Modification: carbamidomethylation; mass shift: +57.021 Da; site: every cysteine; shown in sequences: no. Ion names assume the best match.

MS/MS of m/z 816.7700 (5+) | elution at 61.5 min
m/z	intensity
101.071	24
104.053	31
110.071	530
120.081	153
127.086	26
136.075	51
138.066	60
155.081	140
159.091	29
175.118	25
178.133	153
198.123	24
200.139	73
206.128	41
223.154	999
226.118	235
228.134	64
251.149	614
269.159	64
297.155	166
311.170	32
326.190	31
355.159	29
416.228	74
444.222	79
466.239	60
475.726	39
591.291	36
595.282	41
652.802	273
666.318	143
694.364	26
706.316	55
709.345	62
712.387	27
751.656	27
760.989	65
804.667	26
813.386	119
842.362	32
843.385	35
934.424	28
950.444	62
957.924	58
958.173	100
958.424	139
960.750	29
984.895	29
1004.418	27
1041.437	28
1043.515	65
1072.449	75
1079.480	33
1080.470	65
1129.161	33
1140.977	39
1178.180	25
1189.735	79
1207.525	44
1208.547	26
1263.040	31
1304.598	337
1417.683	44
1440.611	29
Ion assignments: 175.118 y1 +R; 466.239 y4 +YAG; 595.282 y5 +E; 666.318 y6 +A; 813.386 y7 +F; 950.444 y8 +H; 475.726 y8²⁺; 1079.480 y9 +E; 1304.598 y12 +PGA; 652.802 y12²⁺; 1417.683 y13 +L; 709.345 y13²⁺; 843.385 y15²⁺ +HM; 1129.161 y29³⁺; 1178.180 y30³⁺ +F; 251.149 b2 +HI; 694.364 b7; 957.924 b17-NH3²⁺; 223.154 a2; 127.086 int PG-CO; 155.081 int PG; 226.118 int PGA; 297.155 int PGAA; 355.159 int PGAE; 444.222 int PGAAF; 591.291 int PGAAFF; 101.071 imm Q; 104.053 imm M; 110.071 imm H; 120.081 imm F; 136.075 imm Y; 958.424 b17-NH3²⁺ 13C
Putative peptide: HIPGAAFFDIDQCSDRTSPYDHMLPGAEHFAEYAGR isolated at M+1
Confidence in the match: highly likely
Modifications: only the fixed ones; Elemental formula: C180H256N50O56S2; Cleavages seen: 13 of 35; From protein: 3-mercaptopyruvate sulfurtransferase (MPST, P25325); Residues: 53-88; Species: Homo sapiens; Precursor neutral mass: 4078.814 Da (M+1 peak); Residues whose order the peaks leave open: H1-I2, P3-A6, F8-D21, H22-M23, P25-A27, Y33-G35

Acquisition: Organism(s): Homo sapiens. Digestion: trypsin. Fragmentation mode: HCD.